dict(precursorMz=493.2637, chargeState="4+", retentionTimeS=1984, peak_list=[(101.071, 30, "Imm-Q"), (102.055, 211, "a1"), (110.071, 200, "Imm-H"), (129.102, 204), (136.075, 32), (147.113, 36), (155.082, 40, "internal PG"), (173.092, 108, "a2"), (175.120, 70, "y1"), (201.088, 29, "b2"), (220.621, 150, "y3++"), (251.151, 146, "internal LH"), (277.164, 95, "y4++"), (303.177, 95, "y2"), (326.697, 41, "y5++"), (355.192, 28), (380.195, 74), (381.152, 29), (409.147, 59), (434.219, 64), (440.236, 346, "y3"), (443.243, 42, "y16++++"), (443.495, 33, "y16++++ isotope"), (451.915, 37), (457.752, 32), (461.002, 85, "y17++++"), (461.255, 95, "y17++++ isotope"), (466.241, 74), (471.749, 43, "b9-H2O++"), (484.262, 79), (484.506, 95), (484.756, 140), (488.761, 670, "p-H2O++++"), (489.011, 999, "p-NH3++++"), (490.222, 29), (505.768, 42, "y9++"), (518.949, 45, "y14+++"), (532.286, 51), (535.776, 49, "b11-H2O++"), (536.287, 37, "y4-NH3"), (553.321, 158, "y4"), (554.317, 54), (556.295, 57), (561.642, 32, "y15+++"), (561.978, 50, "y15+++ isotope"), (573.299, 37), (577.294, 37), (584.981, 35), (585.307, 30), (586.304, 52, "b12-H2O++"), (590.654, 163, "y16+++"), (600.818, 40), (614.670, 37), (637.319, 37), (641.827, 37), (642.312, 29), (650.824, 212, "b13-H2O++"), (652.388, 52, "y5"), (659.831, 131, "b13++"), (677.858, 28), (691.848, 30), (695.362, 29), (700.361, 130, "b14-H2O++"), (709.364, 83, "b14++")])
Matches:
1. EASKRPPGHGATEVLHQR (0.99)
Chemical formula: C83H136N30O26; Calculated mass: 1969.0242 Da; Share of listed intensity explained: 75%; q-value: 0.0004; Observed mass: 1969.026 Da; Termini: one end was not made by the enzyme

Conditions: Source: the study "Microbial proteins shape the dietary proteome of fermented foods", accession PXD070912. Experimental condition: material: tempeh; extract: SDS lysate, S-Trap tryptic peptides. Enzyme: trypsin. The peptide ions were fragmented by HCD; the mass spectrometer was Orbitrap Exploris 480.